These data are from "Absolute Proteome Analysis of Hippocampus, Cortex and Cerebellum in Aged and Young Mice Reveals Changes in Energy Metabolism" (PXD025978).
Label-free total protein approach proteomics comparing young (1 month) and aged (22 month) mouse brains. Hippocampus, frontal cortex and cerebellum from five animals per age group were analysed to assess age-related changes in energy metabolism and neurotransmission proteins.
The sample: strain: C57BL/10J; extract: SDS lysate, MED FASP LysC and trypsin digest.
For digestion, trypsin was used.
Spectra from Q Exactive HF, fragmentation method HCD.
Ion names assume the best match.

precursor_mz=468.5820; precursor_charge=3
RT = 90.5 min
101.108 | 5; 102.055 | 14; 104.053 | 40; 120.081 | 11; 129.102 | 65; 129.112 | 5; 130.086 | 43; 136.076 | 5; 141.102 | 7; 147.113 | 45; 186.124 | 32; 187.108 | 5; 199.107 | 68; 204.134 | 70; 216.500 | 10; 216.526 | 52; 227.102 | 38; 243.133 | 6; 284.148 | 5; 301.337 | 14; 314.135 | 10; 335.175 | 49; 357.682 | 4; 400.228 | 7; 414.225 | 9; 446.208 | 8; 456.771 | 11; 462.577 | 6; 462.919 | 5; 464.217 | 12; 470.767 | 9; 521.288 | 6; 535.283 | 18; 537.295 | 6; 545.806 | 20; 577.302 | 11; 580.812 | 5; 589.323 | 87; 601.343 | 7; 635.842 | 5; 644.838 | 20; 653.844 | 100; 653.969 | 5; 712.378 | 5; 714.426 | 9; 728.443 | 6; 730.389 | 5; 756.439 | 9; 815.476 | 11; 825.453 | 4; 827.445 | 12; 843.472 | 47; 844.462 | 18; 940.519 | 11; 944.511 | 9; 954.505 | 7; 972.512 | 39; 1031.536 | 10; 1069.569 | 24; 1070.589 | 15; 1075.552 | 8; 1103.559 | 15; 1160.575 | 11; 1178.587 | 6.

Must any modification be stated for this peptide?
No.

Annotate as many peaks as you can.
101.108 is K immonium, 102.055 is E immonium, 104.053 is M immonium, 120.081 is F immonium, 129.102 is y1-H2O, 129.112 is R immonium, 130.086 is y1-NH3, 147.113 is y1, 186.124 is y2-H2O, 187.108 is y2-NH3, 199.107 is a2, 204.134 is y2, 227.102 is b2, 243.133 is internal-LE, 284.148 is b5++, 314.135 is b3, 335.175 is y3, 357.682 is b6++, 414.225 is b7++, 446.208 is y4-H2O, 462.577 is prec-H2O+++, 464.217 is y4, 470.767 is b8++, 535.283 is b9++, 537.295 is y9-NH3++, 545.806 is y9++, 577.302 is y5, 580.812 is y10-NH3++, 589.323 is y10++, 644.838 is y11-H2O++, 653.844 is y11++, 756.439 is internal-PRFLLE, 827.445 is b7, 940.519 is b8, 1069.569 is b9

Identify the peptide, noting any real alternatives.
PESPRFLLEMGK
Confidence: 0.99

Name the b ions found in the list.
b2, b3, b5, b6, b7, b8 and b9.

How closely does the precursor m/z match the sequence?
The deviation from the calculated m/z of 468.5832 is -2.6 ppm.